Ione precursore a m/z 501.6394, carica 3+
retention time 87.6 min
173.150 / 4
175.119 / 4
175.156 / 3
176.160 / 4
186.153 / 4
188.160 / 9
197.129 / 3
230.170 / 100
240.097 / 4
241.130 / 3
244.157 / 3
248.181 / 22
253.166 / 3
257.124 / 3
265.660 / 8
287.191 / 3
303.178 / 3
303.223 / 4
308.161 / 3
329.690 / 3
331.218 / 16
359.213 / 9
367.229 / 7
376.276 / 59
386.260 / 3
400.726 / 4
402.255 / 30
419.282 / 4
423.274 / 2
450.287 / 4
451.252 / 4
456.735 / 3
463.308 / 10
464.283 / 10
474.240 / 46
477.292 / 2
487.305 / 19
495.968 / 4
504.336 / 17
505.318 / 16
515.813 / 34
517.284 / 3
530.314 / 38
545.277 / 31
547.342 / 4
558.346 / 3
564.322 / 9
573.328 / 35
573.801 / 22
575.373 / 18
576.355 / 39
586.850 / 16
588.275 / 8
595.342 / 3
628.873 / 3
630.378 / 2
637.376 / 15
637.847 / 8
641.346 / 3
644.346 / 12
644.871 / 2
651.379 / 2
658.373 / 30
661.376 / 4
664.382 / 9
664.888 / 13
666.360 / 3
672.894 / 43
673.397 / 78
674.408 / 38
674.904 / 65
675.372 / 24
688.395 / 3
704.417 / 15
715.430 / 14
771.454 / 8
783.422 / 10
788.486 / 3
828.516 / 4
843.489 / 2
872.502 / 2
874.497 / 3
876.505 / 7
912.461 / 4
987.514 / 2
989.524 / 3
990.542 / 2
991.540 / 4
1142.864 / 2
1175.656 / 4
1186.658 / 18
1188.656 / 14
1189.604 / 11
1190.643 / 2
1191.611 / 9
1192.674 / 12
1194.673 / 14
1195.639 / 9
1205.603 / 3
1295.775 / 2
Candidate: (+229.16)-TAQQLRAEK(+229.16)
Estimated confidence: firm, 99%
Mass error: -1.2 ppm
Cleavages seen: 8 of 8
Measured neutral mass: 1501.896 Da
Order taken from the database: none
Peaks accounted for: 376.276 (y1); 505.318 (y2); 253.166 (y2²⁺); 576.355 (y3); 423.274 (y5²⁺); 487.305 (y6²⁺); 586.850 (y8²⁺); 331.218 (b1); 402.255 (b2); 530.314 (b3); 658.373 (b4); 771.454 (b5); 464.283 (b6²⁺); 564.322 (b8²⁺); 244.157 (y2-H2O²⁺); 558.346 (y3-H2O); 715.430 (y4-NH3); 828.516 (y5-NH3); 641.346 (b4-NH3); 303.223 (a1); 630.378 (a4); 495.968 (prec-NH3³⁺); 230.170 (tag ion)

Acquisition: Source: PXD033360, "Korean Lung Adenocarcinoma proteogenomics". Organism(s): Homo sapiens. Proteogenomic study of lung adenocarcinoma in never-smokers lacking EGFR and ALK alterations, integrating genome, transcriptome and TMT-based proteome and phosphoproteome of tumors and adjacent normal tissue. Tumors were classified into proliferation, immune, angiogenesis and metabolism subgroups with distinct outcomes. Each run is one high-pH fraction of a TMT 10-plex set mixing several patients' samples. Sample details: material: lung tissue; clinical group: never-smoker lung adenocarcinoma without EGFR or ALK alteration; extract: tryptic peptides, high-pH reversed-phase fraction, global proteome; fraction: 20. The peptides result from digestion with trypsin. The measurements used Q Exactive as the mass spectrometer and HCD for fragmentation.